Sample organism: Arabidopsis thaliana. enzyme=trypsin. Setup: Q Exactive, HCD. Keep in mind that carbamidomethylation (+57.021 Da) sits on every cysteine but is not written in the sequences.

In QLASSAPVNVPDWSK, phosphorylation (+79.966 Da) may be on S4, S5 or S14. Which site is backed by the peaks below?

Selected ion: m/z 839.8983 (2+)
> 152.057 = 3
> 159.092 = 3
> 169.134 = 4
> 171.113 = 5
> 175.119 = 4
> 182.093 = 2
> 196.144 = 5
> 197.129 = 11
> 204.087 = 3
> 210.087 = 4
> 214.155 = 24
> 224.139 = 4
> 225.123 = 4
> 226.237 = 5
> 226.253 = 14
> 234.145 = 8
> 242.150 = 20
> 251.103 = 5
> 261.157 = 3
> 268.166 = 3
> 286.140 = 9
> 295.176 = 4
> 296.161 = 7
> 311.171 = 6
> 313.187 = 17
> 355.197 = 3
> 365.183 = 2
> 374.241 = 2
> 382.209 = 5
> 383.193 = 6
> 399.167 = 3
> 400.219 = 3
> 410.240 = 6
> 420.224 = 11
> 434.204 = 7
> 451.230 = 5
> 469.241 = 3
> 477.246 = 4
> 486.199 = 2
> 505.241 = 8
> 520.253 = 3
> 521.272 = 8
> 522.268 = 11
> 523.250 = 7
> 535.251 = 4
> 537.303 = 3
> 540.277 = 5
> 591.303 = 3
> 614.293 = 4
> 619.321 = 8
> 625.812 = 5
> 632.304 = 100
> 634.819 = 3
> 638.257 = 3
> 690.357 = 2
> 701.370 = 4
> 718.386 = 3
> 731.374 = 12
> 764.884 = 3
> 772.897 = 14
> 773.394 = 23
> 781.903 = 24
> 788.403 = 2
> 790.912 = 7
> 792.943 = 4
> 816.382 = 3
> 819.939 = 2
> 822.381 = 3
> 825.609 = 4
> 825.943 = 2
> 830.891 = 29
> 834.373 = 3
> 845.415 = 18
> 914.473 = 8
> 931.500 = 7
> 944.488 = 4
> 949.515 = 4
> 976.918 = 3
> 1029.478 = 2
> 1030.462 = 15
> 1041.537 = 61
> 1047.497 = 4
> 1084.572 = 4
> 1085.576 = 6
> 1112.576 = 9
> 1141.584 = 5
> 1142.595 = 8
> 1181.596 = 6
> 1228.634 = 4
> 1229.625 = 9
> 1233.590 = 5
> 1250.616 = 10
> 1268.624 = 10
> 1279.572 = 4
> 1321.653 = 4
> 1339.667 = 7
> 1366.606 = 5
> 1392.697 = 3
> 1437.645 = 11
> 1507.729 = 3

Position of the modification: S5. Written out: QLASS[+79.9663]APVNVPDWSK. Judged by b4 at 400.219 and y11 at 1279.572, the fit is to S5 and not to S4. Fits S5, not S14: y5 at 632.304, y7 at 845.415 and y9 at 1041.537.

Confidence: near certain
Fragment matches: immonium W 159.09 | internal PV-CO 169.13 | internal PV 197.13 | a2 214.16 | b2-H2O 224.14 | b2-NH3 225.12 | y2 234.15 | b2 242.15 | internal APV 268.17 | b3-H2O 295.18 | b3-NH3 296.16 | internal PVN 311.17 | b3 313.19 | b4-H2O 382.21 | b4-NH3 383.19 | internal PDW 399.17 | b4 400.22 | internal PVNV 410.24 | y3 420.22 | b5-H3PO4 469.24 | internal PDWS 486.20 | y9^2 521.27 | y4 535.25 | b6-H3PO4 540.28 | y11-H3PO4^2 591.30 | y5-H2O 614.29 | y5 632.30 | y12-H3PO4^2 634.82 | b6 638.26 | y6 731.37 | parent-H3PO4^2 790.91 | parent-H2O^2 830.89 | b8 834.37 | y7 845.42 | y8 944.49 | b10-H3PO4 949.52 | b10-H2O 1029.48 | b10-NH3 1030.46 | y9 1041.54 | b10 1047.50 | y10 1112.58 | y11-H3PO4 1181.60 | y12-H3PO4 1268.62 | y11 1279.57 | y13-H3PO4 1339.67 | y12 1366.61 | y13 1437.65